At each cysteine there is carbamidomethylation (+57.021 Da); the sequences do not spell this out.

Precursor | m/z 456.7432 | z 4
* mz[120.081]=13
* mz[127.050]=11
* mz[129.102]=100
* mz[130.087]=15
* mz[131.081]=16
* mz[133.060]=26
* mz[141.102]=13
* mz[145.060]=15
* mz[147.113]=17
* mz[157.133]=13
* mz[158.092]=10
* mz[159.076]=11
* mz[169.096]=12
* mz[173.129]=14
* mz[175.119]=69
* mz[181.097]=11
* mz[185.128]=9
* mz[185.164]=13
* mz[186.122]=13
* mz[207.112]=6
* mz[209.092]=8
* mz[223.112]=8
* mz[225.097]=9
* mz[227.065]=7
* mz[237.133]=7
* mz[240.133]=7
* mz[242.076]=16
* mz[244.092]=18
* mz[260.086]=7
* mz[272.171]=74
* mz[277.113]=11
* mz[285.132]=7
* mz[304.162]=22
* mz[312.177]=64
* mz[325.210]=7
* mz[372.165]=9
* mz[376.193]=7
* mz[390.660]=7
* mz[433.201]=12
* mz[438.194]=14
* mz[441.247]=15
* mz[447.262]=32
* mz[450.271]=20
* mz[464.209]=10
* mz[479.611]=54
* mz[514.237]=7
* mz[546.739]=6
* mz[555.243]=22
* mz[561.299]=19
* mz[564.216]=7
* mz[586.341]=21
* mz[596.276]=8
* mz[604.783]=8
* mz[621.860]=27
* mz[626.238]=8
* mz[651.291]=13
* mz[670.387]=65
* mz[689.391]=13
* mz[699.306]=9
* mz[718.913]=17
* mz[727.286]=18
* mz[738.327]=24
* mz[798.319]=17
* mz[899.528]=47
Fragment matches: 127.050 b2-H2O, 145.060 b2, 158.092 y1-NH3, 175.119 y1, 242.076 b3-H2O, 260.086 b3, 304.162 y2, 433.201 y3, 438.194 int. DQPP, 441.247 int. PASGK, 447.262 y12 3+, 450.271 y7 2+, 479.611 y13 3+, 561.299 y4, 586.341 y10 2+, 621.860 y11 2+, 670.387 y12 2+, 689.391 y5, 718.913 y13 2+, 899.528 y7
What it could be:
1. GSDQPPASGKPLKKEER: 0.99
Calculated mass: 1822.9537 Da
Precursor mass error: -5.5 ppm
Matched intensity: 42%
Backbone bonds with an ion: 12 of 16
Protein: Dynein axonemal heavy chain 8 (Dnah8, Q91XQ0)

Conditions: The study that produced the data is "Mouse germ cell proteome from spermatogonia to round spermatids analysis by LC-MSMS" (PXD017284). The sample was prepared from Mus musculus. Experimental condition: material: male germ cells; time: round spermatids; fraction: fraction 1. Enzymatic digestion was performed using trypsin. Acquired on Q Exactive HF with HCD.